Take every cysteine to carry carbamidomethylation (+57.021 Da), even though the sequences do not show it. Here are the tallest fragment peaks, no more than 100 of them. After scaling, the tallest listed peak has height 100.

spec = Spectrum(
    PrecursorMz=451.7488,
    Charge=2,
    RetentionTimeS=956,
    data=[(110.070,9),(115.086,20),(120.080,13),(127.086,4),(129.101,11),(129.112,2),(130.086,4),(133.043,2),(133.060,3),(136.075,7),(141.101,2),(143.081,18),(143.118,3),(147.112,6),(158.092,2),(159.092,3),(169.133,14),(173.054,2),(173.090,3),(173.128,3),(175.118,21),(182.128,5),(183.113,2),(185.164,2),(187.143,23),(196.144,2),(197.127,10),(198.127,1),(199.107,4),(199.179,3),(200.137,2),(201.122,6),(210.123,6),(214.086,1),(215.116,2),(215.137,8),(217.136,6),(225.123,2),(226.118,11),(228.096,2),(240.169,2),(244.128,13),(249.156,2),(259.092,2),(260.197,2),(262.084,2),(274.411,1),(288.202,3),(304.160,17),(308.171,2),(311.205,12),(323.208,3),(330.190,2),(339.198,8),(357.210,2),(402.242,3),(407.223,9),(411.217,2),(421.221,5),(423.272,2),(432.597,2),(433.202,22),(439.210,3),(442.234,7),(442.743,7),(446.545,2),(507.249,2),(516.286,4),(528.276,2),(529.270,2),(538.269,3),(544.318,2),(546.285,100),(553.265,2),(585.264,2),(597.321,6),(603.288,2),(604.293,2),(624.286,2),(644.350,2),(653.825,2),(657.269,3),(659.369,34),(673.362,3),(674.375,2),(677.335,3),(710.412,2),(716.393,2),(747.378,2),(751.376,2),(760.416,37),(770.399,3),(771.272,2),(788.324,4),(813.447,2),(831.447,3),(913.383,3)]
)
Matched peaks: 175.118 (y(1) +R), 304.160 (y(2) +E), 433.202 (y(3) +E), 546.285 (y(4) +I), 659.369 (y(5) +I), 330.190 (y(5)^2+), 760.416 (y(6) +T), 831.447 (y(7) +A), 143.081 (b(2) +AA), 244.128 (b(3) +T), 357.210 (b(4) +I), 158.092 (y(1)-17), 528.276 (y(4)-18), 813.447 (y(7)-18), 407.223 (y(7)-18^2+), 226.118 (b(3)-18), 339.198 (b(4)-18), 115.086 (a(2)), 442.743 (precursor-18^2+), 173.090 (internal AT), 187.143 (internal TI-28), 197.127 (internal TI-18), 215.137 (internal TI), 259.092 (internal EE), 129.112 (imm(R))
Sequence: AATIIEER
Chance of being right: 0.99
Explained intensity: 60% | Bond coverage: 7 of 7 | From protein: A-kinase anchor protein 12 (AKAP12, Q02952) | Protein positions: 902-909 | Neutral mass: 901.483 Da | Residues whose order the peaks leave open: none

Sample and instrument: The biological material was derived from Homo sapiens. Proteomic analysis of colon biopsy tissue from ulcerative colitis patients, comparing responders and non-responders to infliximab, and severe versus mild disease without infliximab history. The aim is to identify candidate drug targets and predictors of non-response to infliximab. Experimental condition: material: colon biopsy tissue; clinical group: severe ulcerative colitis; treatment: none (no infliximab history). Proteolysis was carried out with trypsin. These are HCD spectra acquired on Orbitrap Exploris 480.